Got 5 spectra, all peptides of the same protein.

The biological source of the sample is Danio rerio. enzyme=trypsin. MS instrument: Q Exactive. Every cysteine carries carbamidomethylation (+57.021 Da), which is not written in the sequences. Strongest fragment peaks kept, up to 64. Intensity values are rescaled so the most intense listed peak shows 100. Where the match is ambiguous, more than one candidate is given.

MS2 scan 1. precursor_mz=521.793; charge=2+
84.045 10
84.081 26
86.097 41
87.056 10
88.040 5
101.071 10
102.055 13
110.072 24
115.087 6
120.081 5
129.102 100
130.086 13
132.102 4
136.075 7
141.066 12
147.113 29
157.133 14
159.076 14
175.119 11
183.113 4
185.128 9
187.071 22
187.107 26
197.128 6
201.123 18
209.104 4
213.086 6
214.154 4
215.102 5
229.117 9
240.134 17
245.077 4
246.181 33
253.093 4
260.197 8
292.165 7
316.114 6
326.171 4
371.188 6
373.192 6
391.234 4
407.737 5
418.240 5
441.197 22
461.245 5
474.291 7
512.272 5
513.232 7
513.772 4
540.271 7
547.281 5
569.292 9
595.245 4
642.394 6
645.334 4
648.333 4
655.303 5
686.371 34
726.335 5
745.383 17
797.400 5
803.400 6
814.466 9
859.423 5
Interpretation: VEKPDIDVK
How sure: firm
Peak labels: 84.045 (Imm-E-H2O), 84.081 (Imm-K-NH3), 86.097 (Imm-L/I), 88.040 (Imm-D), 102.055 (Imm-E), 129.102 (y1-H2O), 130.086 (y1-NH3), 147.113 (y1), 201.123 (a2), 229.117 (b2), 246.181 (y2), 326.171 (int PDI), 407.737 (y7++), 441.197 (int PDID), 474.291 (y4), 569.292 (b5), 686.371 (y6), 797.400 (b7), 814.466 (y7)

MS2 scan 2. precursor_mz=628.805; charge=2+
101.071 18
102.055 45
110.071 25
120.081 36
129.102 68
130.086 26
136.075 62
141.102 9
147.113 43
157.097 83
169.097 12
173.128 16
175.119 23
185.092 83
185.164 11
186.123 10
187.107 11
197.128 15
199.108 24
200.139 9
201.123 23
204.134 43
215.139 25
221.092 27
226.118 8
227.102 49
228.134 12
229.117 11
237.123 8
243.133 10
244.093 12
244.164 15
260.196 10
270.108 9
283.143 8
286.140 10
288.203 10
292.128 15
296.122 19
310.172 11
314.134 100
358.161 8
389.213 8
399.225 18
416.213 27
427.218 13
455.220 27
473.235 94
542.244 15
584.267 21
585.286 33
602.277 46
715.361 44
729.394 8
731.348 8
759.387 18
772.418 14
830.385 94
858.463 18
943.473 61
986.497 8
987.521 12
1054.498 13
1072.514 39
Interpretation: SPEIDIEGPDGK
How sure: firm
Peak labels: 102.055 (Imm-E), 129.102 (y1-H2O), 130.086 (y1-NH3), 147.113 (y1), 157.097 (a2), 185.092 (b2), 186.123 (y2-H2O), 187.107 (y2-NH3), 199.108 (int PE-CO), 201.123 (int ID-CO), 204.134 (y2), 215.139 (int EI-CO), 227.102 (int PE), 229.117 (int ID), 243.133 (int EI), 270.108 (int GPD), 286.140 (a3), 296.122 (b3-H2O), 314.134 (b3), 358.161 (int EID), 399.225 (a4), 416.213 (y4), 427.218 (b4), 455.220 (y5-H2O), 473.235 (y5), 542.244 (b5), 584.267 (y6-H2O), 585.286 (y11++), 602.277 (y6), 715.361 (y7), 830.385 (y8), 943.473 (y9), 1054.498 (y10-H2O), 1072.514 (y10)

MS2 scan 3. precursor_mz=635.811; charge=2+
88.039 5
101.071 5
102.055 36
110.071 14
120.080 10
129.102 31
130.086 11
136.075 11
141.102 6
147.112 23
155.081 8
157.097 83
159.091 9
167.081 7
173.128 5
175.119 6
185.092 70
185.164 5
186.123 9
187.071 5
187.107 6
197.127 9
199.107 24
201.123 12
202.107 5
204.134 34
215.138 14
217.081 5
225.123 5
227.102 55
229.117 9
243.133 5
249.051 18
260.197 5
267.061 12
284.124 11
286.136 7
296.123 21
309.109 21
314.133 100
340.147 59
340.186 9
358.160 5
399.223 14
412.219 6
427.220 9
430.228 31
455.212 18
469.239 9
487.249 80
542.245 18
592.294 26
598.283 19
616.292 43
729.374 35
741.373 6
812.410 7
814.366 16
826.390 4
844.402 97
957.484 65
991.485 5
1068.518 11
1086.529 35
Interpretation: SPEIDIEGPEGK
How sure: firm
Peak labels: 88.039 (Imm-D), 102.055 (Imm-E), 129.102 (y1-H2O), 130.086 (y1-NH3), 147.112 (y1), 155.081 (int GP), 157.097 (a2), 167.081 (b2-H2O), 185.092 (b2), 186.123 (y2-H2O), 187.071 (int EG), 187.107 (y2-NH3), 199.107 (int PE-CO), 201.123 (int ID-CO), 204.134 (y2), 215.138 (int EI-CO), 225.123 (int EI-H2O), 227.102 (int PE), 229.117 (int ID), 243.133 (int EI), 284.124 (int EGP), 286.136 (a3), 296.123 (b3-H2O), 314.133 (b3), 340.147 (int EID-H2O), 340.186 (int PEI), 358.160 (int EID), 399.223 (a4), 412.219 (y4-H2O), 427.220 (b4), 430.228 (y4), 455.212 (int PEID), 469.239 (y5-H2O), 487.249 (y5), 542.245 (b5), 592.294 (y11++), 598.283 (y6-H2O), 616.292 (y6), 729.374 (y7), 826.390 (y8-H2O), 844.402 (y8), 957.484 (y9), 1068.518 (y10-H2O), 1086.529 (y10)

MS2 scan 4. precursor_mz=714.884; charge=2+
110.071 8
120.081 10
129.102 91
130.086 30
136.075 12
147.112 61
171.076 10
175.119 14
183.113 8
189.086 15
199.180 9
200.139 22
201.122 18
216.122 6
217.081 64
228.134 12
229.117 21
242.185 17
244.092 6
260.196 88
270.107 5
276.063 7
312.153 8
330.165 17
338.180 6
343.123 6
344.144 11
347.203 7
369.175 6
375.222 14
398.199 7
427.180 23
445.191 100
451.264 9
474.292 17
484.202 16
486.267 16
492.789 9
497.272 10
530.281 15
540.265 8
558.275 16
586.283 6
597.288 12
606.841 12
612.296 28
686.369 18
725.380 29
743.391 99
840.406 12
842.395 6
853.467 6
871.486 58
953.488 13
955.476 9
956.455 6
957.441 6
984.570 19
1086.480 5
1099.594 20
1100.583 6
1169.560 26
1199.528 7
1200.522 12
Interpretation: TDIDIKGPDVDIK
How sure: firm
Peak labels: 129.102 (y1-H2O), 130.086 (y1-NH3), 147.112 (y1), 189.086 (a2), 201.122 (int DI-CO), 217.081 (b2), 229.117 (int DI), 242.185 (y2-H2O), 260.196 (y2), 270.107 (int GPD), 312.153 (b3-H2O), 330.165 (b3), 344.144 (int DID), 369.175 (int GPDV), 375.222 (y3), 398.199 (int KGPD), 427.180 (b4-H2O), 445.191 (b4), 474.292 (y4), 492.789 (y9++), 530.281 (a5), 540.265 (b5-H2O), 558.275 (b5), 606.841 (y11++), 686.369 (b6), 725.380 (b7-H2O), 743.391 (b7), 853.467 (y8-H2O), 871.486 (y8), 955.476 (b9), 984.570 (y9), 1099.594 (y10), 1169.560 (b11)

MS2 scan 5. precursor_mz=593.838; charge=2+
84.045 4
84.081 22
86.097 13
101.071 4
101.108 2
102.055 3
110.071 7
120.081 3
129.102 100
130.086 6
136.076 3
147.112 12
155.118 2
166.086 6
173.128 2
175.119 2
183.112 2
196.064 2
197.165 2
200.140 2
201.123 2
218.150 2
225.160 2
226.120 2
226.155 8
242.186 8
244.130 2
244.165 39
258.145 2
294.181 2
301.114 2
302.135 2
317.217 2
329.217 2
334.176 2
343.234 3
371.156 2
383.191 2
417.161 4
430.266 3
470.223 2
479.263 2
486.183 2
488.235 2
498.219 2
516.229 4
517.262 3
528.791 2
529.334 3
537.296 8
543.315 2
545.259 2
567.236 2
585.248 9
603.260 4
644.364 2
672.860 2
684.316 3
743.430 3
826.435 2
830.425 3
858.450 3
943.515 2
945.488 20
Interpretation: LKSDVDVSVPK
How sure: firm
Peak labels: 84.081 (Imm-K-NH3), 86.097 (Imm-L/I), 101.108 (Imm-K), 129.102 (y1-H2O), 130.086 (y1-NH3), 147.112 (y1), 225.160 (b2-NH3), 226.155 (y2-H2O), 242.186 (b2), 244.165 (y2), 302.135 (int SDV), 329.217 (b3), 343.234 (y3), 417.161 (int SDVD), 430.266 (y4), 529.334 (y5), 537.296 (y10++), 543.315 (b5), 644.364 (y6), 743.430 (y7), 826.435 (b8-H2O), 858.450 (y8), 943.515 (b9), 945.488 (y9)

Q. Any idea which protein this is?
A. AHNAK nucleoprotein (ahnak, F1QZ50).